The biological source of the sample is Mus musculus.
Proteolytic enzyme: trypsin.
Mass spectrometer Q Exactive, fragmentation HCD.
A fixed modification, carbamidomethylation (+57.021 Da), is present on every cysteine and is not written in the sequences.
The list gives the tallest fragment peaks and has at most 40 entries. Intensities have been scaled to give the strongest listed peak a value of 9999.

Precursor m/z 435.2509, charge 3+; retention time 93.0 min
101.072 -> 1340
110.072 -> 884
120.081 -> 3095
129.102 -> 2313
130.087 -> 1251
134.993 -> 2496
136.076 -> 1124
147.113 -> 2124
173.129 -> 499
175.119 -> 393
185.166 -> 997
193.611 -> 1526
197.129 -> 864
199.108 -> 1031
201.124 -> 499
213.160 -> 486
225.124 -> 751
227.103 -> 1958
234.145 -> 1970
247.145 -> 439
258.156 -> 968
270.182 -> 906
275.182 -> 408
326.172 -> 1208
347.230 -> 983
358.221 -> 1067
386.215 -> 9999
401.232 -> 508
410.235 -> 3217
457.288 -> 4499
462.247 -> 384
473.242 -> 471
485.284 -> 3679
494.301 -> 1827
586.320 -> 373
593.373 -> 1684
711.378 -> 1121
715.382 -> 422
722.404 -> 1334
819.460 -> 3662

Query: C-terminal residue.
That is lysine (K).

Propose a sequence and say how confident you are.
RTQVPEVFLSK
Confidence: 99%
Alternatives: -

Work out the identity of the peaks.
386.215 -> b3, 457.288 -> a4, 485.284 -> b4, 819.460 -> y7, 410.235 -> y7++, 120.081 -> F immonium, 129.102 -> y1-H2O, 147.113 -> y1, 234.145 -> y2, 227.103 -> int. PE, 494.301 -> y4, 593.373 -> y5, 193.611 -> b3++, 101.072 -> Q immonium, 722.404 -> y6, 130.087 -> y1-NH3, 326.172 -> int. VPE, 711.378 -> b6, 358.221 -> a3, 199.108 -> int. PE-CO, 347.230 -> y3, 258.156 -> b2, 197.129 -> int. VP, 401.232 -> y7-H2O++, 201.124 -> int. LS, 173.129 -> int. LS-CO, 473.242 -> int. PEVF, 247.145 -> int. VF, 586.320 -> int. PEVFL